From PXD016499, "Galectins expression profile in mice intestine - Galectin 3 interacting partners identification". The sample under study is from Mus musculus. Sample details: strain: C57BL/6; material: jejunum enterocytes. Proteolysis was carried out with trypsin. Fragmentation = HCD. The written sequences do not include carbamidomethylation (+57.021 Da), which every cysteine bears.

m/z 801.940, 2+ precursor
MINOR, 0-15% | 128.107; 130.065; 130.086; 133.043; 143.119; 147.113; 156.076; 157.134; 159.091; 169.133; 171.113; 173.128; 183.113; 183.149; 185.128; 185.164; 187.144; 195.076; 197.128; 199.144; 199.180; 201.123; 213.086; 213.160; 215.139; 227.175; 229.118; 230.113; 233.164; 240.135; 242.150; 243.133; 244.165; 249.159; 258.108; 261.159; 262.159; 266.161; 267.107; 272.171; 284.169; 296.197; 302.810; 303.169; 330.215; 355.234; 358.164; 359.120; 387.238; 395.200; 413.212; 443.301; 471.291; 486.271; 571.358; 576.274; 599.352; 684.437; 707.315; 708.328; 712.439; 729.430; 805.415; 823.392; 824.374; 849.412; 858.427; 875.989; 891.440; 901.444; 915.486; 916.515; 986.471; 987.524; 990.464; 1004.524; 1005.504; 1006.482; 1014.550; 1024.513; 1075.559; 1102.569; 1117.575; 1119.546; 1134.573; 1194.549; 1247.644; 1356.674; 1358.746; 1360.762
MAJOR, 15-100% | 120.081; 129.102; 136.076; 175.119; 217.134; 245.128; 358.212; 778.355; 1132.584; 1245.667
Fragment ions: [(147.113, "y1 +K"), (284.169, "y2 +H"), (413.212, "y3 +E"), (576.274, "y4 +Y"), (707.315, "y5 +M"), (778.355, "y6 +A"), (891.440, "y7 +I"), (1004.524, "y8 +L"), (1075.559, "y9 +A"), (1132.584, "y10 +G"), (1245.667, "y11 +L"), (1358.746, "y12 +I"), (245.128, "b2 +PF"), (358.212, "b3 +I"), (471.291, "b4 +L"), (599.352, "b6 +GA"), (712.439, "b7 +L"), (129.102, "y1-H2O"), (130.086, "y1-NH3"), (266.161, "y2-H2O"), (395.200, "y3-H2O"), (217.134, "a2"), (330.215, "a3"), (443.301, "a4"), (571.358, "a6"), (143.119, "int LG-CO"), (157.134, "int AL-CO"), (171.113, "int LG"), (185.128, "int AL"), (199.180, "int IL-CO"), (227.175, "int IL"), (233.164, "int FI-CO"), (242.150, "int LGA"), (261.159, "int FI"), (267.107, "int EH"), (355.234, "int ILGA"), (120.081, "imm F"), (136.076, "imm Y")]
Top candidate: PFILGALIAMYEHK (prob. 0.99)
Modified residues: none | Monoisotopic mass: 1601.8640 Da | Bond coverage: 12 of 13 | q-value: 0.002 | Cleavage: one end was not made by the enzyme